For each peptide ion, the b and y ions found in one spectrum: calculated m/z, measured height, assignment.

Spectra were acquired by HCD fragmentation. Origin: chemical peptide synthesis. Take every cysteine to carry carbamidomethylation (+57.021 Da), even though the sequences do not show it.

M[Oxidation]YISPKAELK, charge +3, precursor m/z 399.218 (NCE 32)
147.113 = 100 (y1); 260.197 = 97 (y2)
294.689 = 4 (y5 2+); 311.106 = 6 (b2)
343.216 = 59 (y6 2+); 386.732 = 65 (y7 2+)
389.239 = 15 (y3); 424.190 = 6 (b3)
443.274 = 9 (y8 2+); 460.277 = 87 (y4)
588.372 = 24 (y5); 685.424 = 34 (y6)
772.456 = 24 (y7)

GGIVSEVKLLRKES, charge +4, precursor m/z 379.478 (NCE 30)
106.050 = 6 (y1); 115.050 = 5 (b2)
228.134 = 3 (b3); 363.187 = 3 (y3)
373.232 = 4 (y6 2+); 396.903 = 16 (y10 3+)
429.926 = 7 (y11 3+); 437.279 = 16 (y7 2+)
486.814 = 27 (y8 2+); 519.289 = 6 (y4)
551.335 = 21 (y9 2+); 594.851 = 100 (y10 2+)
632.373 = 12 (y5); 644.385 = 14 (y11 2+)
745.457 = 22 (y6); 873.552 = 11 (y7)
972.620 = 6 (y8)

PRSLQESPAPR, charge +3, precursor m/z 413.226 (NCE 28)
175.119 = 3 (y1); 220.634 = 26 (y4 2+)
227.642 = 2 (b4 2+); 254.161 = 3 (b2)
264.150 = 6 (y5 2+); 272.172 = 11 (y2)
291.672 = 18 (b5 2+); 341.193 = 3 (b3)
343.209 = 10 (y3); 356.193 = 13 (b6 2+)
399.709 = 7 (b7 2+); 440.262 = 100 (y4)
454.277 = 18 (b4); 527.294 = 20 (y5)
582.336 = 20 (b5); 656.336 = 15 (y6)
711.378 = 20 (b6); 798.410 = 6 (b7)

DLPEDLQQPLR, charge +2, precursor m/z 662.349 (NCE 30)
175.119 = 3 (y1); 229.118 = 4 (b2)
288.203 = 1 (y2); 326.171 = 1 (b3)
385.256 = 12 (y3); 455.214 = 4 (b4)
499.767 = 1 (y8 2+); 513.314 = 9 (y4)
548.293 = 100 (y9 2+); 570.241 = 1 (b5)
604.835 = 1 (y10 2+); 641.373 = 11 (y5)
683.325 = 1 (b6); 754.457 = 8 (y6)
811.383 = 1 (b7); 869.484 = 20 (y7)
998.527 = 12 (y8); 1095.579 = 21 (y9)

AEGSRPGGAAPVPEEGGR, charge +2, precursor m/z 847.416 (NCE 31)
175.119 = 7 (y1); 201.087 = 4 (b2)
289.162 = 29 (y3); 418.204 = 22 (y4)
501.242 = 29 (b5); 597.299 = 11 (y13 2+)
644.300 = 20 (y6); 747.376 = 100 (y16 2+)
783.374 = 6 (b9); 840.421 = 20 (y8)
854.411 = 6 (b10); 911.458 = 9 (y9)
1039.517 = 4 (y11); 1050.533 = 33 (b12)
1096.538 = 6 (y12); 1193.591 = 57 (y13)
1276.628 = 17 (b14); 1405.671 = 11 (b15)
1519.714 = 8 (b17)